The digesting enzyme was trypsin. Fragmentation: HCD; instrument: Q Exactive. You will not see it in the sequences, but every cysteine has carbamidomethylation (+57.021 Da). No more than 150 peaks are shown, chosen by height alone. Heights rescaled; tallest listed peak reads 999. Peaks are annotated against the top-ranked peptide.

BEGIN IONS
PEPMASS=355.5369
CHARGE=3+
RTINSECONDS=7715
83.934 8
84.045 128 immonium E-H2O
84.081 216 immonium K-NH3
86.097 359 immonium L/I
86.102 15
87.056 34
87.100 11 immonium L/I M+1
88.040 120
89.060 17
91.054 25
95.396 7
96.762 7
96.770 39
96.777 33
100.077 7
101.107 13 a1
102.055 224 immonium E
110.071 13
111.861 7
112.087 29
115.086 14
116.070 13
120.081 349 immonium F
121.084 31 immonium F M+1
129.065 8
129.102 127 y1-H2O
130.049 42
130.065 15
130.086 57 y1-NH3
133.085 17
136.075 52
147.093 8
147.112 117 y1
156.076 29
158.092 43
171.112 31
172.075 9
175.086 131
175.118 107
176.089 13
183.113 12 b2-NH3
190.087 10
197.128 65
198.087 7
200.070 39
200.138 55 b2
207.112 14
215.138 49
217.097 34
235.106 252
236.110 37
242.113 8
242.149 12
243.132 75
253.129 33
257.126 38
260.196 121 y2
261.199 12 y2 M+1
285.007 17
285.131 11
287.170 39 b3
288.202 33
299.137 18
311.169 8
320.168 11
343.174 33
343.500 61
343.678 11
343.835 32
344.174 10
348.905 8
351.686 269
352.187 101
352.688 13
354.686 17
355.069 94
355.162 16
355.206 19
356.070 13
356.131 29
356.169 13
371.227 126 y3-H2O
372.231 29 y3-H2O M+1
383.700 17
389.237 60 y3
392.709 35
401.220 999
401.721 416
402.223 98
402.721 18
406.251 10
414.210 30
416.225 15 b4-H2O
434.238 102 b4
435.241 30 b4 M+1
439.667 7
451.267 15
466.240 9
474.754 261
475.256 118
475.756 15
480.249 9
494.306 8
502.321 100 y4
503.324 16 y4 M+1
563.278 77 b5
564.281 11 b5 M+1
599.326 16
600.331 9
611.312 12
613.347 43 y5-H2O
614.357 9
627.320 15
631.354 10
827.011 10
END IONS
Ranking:
1. KASFEIELK - secure, 99%
Chemical formula: C49H81N11O15
Calculated mass: 1063.5914 Da
Share of listed intensity explained: 35%
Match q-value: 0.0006